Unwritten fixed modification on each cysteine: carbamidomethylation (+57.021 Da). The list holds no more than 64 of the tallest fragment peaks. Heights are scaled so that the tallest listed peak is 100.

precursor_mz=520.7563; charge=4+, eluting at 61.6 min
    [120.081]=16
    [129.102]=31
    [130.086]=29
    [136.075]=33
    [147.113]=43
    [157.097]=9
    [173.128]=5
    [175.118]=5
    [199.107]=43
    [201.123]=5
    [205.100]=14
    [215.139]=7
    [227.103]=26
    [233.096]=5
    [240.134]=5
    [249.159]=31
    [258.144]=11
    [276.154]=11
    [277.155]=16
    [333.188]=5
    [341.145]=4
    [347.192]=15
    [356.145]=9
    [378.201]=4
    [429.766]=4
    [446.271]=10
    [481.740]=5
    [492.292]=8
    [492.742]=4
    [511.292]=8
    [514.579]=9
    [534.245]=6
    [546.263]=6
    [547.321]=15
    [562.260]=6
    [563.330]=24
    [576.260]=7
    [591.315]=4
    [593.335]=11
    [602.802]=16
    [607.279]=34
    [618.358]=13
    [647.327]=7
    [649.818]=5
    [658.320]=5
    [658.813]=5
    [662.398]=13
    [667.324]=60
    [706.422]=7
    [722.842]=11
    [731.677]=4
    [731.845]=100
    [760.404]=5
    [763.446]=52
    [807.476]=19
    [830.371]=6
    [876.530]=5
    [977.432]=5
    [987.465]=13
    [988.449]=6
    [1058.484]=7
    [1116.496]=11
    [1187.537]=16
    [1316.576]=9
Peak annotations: 120.081 imm. F, 129.102 y1-18, 130.086 y1-17, 147.113 y1, 258.144 y2-18, 276.154 y2, 534.245 y4, 562.260 b4, 647.327 y5, 760.404 y6, 830.371 b7-18, 977.432 b8
Putative IDs: {"RFEETGQELTELLEEEK": 0.90}
Chemical formula: C89H142N22O35
Explained intensity: 19%
Bonds covered: 7 of 16
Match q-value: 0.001
Organism: Mus musculus
Observed mass: 2078.996 Da
Likely also present: YLTVAAVFR/2 at m/z 520.30, with 175.118 y1, 277.155 b2, 378.201 b3, 492.292 y4, 563.330 y5, 662.398 y6, 763.446 y7, 876.530 y8

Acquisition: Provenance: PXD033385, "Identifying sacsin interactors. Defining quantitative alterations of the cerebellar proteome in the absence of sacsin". Organisms in this study: Homo sapiens and Mus musculus. Experimental condition: strain: C57BL/6; material: cerebellum; genotype: wild type; extract: whole tissue lysate (8 M urea); method: Orbitrap Exploris 480. Protein cleavage by trypsin. The technique used to fragment the peptides was HCD.